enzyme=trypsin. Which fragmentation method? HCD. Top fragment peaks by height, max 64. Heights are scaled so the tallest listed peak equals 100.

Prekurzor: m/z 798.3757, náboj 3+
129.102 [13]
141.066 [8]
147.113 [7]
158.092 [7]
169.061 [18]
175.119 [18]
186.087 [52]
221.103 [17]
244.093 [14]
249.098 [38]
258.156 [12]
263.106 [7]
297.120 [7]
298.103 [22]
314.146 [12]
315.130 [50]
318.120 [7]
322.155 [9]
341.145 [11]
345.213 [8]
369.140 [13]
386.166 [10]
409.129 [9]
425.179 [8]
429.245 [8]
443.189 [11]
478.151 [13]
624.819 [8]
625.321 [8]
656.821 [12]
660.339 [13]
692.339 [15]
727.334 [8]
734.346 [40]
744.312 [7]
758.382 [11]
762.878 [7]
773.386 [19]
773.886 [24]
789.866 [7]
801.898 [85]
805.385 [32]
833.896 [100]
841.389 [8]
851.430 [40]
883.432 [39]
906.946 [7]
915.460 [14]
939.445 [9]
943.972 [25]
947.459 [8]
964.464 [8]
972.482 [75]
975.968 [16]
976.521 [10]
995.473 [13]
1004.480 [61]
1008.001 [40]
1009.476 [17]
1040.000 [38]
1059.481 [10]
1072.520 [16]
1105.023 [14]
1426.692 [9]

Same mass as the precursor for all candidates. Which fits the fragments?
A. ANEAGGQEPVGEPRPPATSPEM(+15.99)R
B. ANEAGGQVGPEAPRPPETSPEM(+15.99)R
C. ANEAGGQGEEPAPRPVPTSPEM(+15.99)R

Option B.

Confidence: firm, 99%
Peaks accounted for:
- 158.09: a2
- 169.06: b2-17
- 175.12: y1
- 186.09: b2
- 244.09: internal NE
- 258.16: y2-64
- 297.12: b3-18
- 298.10: b3-17
- 314.15: internal AGGQ
- 315.13: b3
- 322.16: y2
- 369.14: b4-17
- 386.17: b4
- 425.18: b5-18
- 443.19: b5
- 624.82: y11-64^2
- 625.32: y11-64^2 isotope
- 656.82: y11^2
- 660.34: y12-64^2
- 692.34: y12^2
- 727.33: b8
- 773.39: y14-64^2
- 773.89: y14-64^2 isotope
- 801.90: y15-64^2
- 805.39: y14^2
- 833.90: y15^2
- 851.43: y16-64^2
- 883.43: y16^2
- 915.46: y17-64^2
- 943.97: y18-64^2
- 947.46: y17^2
- 972.48: y19-64^2
- 975.97: y18^2
- 995.47: y19-18^2
- 1004.48: y19^2
- 1008.00: y20-64^2
- 1040.00: y20^2
- 1059.48: y9